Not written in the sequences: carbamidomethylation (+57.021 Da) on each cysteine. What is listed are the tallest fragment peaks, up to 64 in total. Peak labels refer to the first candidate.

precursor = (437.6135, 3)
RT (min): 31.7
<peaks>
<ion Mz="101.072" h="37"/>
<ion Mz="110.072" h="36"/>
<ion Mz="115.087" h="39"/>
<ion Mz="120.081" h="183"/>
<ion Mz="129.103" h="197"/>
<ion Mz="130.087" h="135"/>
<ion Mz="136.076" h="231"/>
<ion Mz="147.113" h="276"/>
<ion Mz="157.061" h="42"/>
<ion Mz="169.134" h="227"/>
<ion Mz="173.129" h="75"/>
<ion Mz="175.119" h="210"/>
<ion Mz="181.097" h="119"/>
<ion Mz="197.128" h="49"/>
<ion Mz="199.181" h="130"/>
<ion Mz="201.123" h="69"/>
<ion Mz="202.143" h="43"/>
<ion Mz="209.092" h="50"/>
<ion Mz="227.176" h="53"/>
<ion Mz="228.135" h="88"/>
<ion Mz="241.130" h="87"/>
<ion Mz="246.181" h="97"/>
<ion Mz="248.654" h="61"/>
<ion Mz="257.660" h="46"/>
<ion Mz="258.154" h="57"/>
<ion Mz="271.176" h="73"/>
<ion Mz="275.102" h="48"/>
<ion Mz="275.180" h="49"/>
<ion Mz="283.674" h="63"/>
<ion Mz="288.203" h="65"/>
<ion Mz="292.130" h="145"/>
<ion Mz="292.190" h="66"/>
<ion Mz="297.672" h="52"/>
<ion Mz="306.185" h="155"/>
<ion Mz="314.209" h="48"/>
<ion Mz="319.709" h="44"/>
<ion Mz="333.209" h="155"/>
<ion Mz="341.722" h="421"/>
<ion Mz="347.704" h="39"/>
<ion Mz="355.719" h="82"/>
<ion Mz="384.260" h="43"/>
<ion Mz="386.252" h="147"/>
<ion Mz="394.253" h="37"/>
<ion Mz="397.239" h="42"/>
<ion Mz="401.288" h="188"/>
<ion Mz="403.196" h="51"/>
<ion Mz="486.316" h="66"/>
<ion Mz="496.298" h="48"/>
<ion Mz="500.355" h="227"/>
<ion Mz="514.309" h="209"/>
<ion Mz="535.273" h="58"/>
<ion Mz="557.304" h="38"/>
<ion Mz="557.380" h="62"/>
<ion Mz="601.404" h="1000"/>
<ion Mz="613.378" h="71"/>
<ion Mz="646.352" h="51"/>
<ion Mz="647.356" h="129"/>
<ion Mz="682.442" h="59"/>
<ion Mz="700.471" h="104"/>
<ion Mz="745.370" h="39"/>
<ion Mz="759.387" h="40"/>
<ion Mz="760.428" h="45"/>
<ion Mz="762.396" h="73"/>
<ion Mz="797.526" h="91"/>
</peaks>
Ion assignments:
y_1: 175.12
y_2: 288.20
y_3: 401.29
y_4: 500.36
y_5: 601.40
y_6: 700.47
y_7: 797.53
b_2: 258.15
b_3: 386.25
b_4: 514.31
b_4(2+): 257.66
b_5(2+): 306.19
b_6(2+): 355.72
y_2-17: 271.18
y_3-17: 384.26
b_2-17: 241.13
b_4-18: 496.30
b_4-18(2+): 248.65
b_5-17(2+): 297.67
b_7-18(2+): 397.24
a_4: 486.32
PV-28 internal: 169.13
VT-28 internal: 173.13
PV internal: 197.13
LL-28 internal: 199.18
VT internal: 201.12
LL internal: 227.18
TVL internal: 314.21
imm(Q): 101.07
Sequences that fit:
- TRKQPVTVLLR - 99%
Modified residues: none | Source protein: DNA-directed RNA polymerase subunit beta (rpoB, Q18CF1)

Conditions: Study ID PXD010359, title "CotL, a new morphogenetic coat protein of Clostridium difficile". Sample origin: Clostridioides difficile 630. Sample conditions: strain: 630; material: spores; extract: total spore proteins, urea 8 M. Proteins were cut into peptides with trypsin. The fragmentation method was HCD, and the measurements were made on Q Exactive HF.